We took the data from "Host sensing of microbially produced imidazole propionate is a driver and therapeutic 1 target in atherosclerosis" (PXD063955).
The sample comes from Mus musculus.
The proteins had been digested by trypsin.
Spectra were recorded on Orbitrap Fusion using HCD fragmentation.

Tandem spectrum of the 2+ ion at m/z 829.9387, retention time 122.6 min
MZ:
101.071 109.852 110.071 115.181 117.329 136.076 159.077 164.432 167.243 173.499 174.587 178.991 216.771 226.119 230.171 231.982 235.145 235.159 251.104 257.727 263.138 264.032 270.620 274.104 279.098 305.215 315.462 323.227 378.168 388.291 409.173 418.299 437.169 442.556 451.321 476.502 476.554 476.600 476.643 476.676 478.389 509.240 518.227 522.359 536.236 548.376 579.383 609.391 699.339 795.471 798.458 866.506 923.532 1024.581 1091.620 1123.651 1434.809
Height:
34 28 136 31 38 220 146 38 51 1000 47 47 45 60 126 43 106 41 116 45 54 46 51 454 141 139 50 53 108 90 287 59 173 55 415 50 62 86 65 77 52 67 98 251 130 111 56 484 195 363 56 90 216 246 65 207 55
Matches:
1. SADYVVTGAWSAK(tmtpro) - 99%
PTMs: a TMTpro tag on K13
Calculated mass: 1657.8636 Da
Share of listed intensity explained: 58%
Backbone bonds with an ion: 11 of 12
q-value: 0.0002
Source protein: Phosphoserine aminotransferase (Psat1, Q99K85)
Taxon: Mus musculus
Peak assignments: 136.076 -> imm. Y | 159.077 -> b2 | 235.145 -> internal YV-CO | 251.104 -> internal DY-CO | 263.138 -> internal YV | 274.104 -> b3 | 279.098 -> internal DY | 305.215 -> cleaved tag | 378.168 -> internal DYV | 409.173 -> a4 | 437.169 -> b4 | 451.321 -> y1 | 518.227 -> b5-H2O | 522.359 -> y2 | 536.236 -> b5 | 609.391 -> y3 | 795.471 -> y4 | 866.506 -> y5 | 923.532 -> y6 | 1024.581 -> y7 | 1123.651 -> y8